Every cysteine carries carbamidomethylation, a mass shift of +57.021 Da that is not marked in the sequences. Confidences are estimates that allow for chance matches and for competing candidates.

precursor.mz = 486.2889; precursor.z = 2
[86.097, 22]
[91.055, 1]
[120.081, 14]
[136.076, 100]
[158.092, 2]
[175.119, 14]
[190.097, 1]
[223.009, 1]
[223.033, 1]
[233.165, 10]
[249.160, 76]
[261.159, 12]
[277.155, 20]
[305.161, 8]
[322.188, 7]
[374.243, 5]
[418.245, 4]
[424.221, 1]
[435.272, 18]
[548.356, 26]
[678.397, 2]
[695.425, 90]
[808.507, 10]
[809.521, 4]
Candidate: YLFLLFR
How sure: very strong
Mods: none
Calculated monoisotopic mass: 970.5640 Da
Precursor mass error: -0.8 ppm
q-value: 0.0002
From protein: Phosphatidylethanolamine-binding protein (BJF96_g6221, A0A2J8FCZ7)
Location: 141-147
Protein's organism: Verticillium dahliae
Residues the ladder does not order: none
Fragment ions:
175.119 → y1
322.188 → y2
435.272 → y3
548.356 → y4
695.425 → y5
808.507 → y6
277.155 → b2
424.221 → b3
158.092 → y1-NH3
305.161 → y2-NH3
418.245 → y3-NH3
678.397 → y5-NH3
249.160 → a2
233.165 → internal-LF-CO
261.159 → internal-LF
374.243 → internal-LFL
86.097 → imm L/I
120.081 → imm F
136.076 → imm Y

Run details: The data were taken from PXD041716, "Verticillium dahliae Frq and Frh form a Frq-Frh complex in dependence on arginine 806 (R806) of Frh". The sample was obtained from Verticillium dahliae JR2. The sample: strain: JR2; material: mycelium; medium: simulated xylem medium; time: 2 days; extract: GFP pull-down eluate. Digestion enzyme: trypsin. Recorded on Q Exactive HF. These are deconvoluted peaks, so an ion of higher charge, the precursor included, can appear at its 1+ m/z.